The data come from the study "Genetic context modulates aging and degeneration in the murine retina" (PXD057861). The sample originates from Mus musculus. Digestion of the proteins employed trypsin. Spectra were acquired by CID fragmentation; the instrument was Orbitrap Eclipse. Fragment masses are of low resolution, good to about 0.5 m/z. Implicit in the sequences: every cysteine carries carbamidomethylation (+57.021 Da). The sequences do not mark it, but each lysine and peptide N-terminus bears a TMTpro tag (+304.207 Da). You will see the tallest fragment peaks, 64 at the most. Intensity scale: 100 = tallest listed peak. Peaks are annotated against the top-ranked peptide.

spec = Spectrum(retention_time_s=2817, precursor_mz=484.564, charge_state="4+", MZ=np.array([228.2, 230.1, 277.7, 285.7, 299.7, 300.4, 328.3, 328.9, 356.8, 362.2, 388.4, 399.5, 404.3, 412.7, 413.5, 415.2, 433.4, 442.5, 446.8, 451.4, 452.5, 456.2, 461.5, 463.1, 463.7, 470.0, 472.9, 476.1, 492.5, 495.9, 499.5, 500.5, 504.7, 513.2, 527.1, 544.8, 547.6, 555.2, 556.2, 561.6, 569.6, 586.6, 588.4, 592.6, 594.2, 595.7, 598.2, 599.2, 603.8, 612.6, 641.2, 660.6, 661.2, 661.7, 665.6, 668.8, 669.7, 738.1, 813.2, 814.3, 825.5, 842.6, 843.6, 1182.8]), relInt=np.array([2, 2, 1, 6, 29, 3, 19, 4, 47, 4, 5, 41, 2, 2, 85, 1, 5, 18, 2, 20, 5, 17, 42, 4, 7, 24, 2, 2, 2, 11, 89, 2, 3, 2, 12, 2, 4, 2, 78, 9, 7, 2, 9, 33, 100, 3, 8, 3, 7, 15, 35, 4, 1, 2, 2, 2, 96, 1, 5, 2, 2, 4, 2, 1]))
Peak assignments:
  299.7 b3++
  328.3 b4++
  356.8 b5++
  362.2 b1
  404.3 b6-H2O++
  413.5 b6++
  442.5 y2++
  446.8 y7+++
  451.4 y1
  452.5 y1 13C
  461.5 b2
  470.0 b7++
  495.9 b9+++
  499.5 y3++
  527.1 b8++
  556.2 y4++
  598.2 b3
  599.2 b3 13C
  612.6 y5++
  641.2 y6++
  669.7 y7++
  825.5 b6
Proposed peptide: GVHGGLINKK
Confidence in the match: 0.99
Molecular formula: C69[13C]21H154N18[15N]6O21 | Calculated monoisotopic mass: 1934.2247 Da | Matched intensity: 67% | Cleavages seen: 9 of 9 | Protein: Profilin-1 (Pfn1, P62962) | Location: 118-127